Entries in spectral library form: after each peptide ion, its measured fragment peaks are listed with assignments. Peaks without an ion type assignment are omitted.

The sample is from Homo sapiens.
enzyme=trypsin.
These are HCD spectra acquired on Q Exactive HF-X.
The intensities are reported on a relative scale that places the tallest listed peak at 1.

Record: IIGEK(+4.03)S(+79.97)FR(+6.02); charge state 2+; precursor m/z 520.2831
227.176   0.092 b2; 284.196   0.027 b3; 328.209   0.131 y2; 358.210   0.177 y6-H3PO4(2+); 397.230   0.097 y3-H3PO4
407.197   0.078 y6(2+); 413.240   0.017 b4; 414.753   0.290 y7-H3PO4(2+); 463.740   0.086 y7(2+); 471.295   0.289 precursor-H3PO4(2+)
495.207   0.021 y3; 529.349   0.103 y4-H3PO4; 658.398   0.034 y5-H3PO4; 715.414   1.000 y6-H3PO4; 813.390   0.147 y6
828.500   0.111 y7-H3PO4; 926.469   0.022 y7
How sure: very strong, 99%

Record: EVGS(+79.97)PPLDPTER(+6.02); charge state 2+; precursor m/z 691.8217
201.124   0.380 a2; 211.107   0.129 b2-H2O; 465.754   0.402 y8(2+); 500.266   0.137 y9-H3PO4(2+); 508.284   1.000 y4
528.776   0.329 y10-H3PO4(2+); 549.269   0.122 b6-H3PO4; 623.313   0.203 y5; 736.393   0.106 y6; 833.448   0.988 y7
930.501   0.407 y8; 1056.547   0.246 y10-H3PO4
How sure: very strong, 99%

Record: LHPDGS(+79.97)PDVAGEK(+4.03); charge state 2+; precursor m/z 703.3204
223.156   0.267 a2; 251.151   1.000 b2; 408.239   0.059 y4; 507.307   0.098 y5; 529.264   0.052 y11-H3PO4(2+)
578.245   0.116 y11(2+); 646.784   0.041 y12(2+); 719.388   0.202 y7; 845.439   0.086 y9-H3PO4; 1057.512   0.647 y11-H3PO4
1155.487   0.377 y11
How sure: very strong, 99%